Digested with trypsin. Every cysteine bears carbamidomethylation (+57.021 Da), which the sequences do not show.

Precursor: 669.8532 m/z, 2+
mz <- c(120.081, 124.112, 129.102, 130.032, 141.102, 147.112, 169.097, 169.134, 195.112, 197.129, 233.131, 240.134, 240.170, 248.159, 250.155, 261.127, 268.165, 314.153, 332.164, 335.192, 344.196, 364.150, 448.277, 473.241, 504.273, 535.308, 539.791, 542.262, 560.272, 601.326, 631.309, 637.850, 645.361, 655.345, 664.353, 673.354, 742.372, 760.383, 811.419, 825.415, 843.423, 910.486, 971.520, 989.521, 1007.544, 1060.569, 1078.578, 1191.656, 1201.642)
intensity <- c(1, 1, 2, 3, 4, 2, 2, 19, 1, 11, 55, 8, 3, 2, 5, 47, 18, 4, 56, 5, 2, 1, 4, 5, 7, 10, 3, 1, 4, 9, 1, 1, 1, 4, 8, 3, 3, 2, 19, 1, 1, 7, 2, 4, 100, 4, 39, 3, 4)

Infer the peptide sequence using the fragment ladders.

The precursor is at m/z 669.8532, its charge is 2+, and its neutral mass is 1337.692 Da.

y series read C-terminus first; origin at water plus a proton (19.018):
y1 147.112: +128.094 = K
y2 248.159: +101.047 = T
y3 335.192: +87.033 = S
y4 448.277: +113.085 = L/I
y5 535.308: +87.031 = S
y6 664.353: +129.045 = E
y7 811.419: +147.066 = F
y8 910.486: +99.067 = V
y9 1007.544: +97.058 = P
y10 1078.578: +71.034 = A
y11 1191.656: +113.078 = L/I
Whole peptide (MH+) minus the last y ion: 147.04 = M(+15.99)

b ladder as read from the N-terminus, with a proton (1.007) as the base:
b2 261.127: +260.120 = possibly L/I + M(+15.99), or P + Y (order not shown)
b3 332.164: +71.037 = A

With a calculated mass of 1337.690 Da, M[+15.9949]IAPVFESLSTK is the matched peptide. Note that the steps do not separate L from I.

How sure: almost certain
Peaks accounted for:
147.112  y1
248.159  y2
335.192  y3
448.277  y4
535.308  y5
664.353  y6
811.419  y7
910.486  y8
1007.544  y9
504.273  y9²⁺
1078.578  y10
539.791  y10²⁺
1191.656  y11
261.127  b2
332.164  b3
129.102  y1-H2O
989.521  y9-H2O
1060.569  y10-H2O
197.129  b2-CH4SO
268.165  b3-CH4SO
314.153  b3-H2O
233.131  a2
637.850  precursor-CH4SO²⁺
141.102  int. AP-CO
169.097  int. AP
344.196  int. PVF
364.150  int. FES
473.241  int. PVFE
560.272  int. PVFES
673.354  int. PVFESL
120.081  imm. F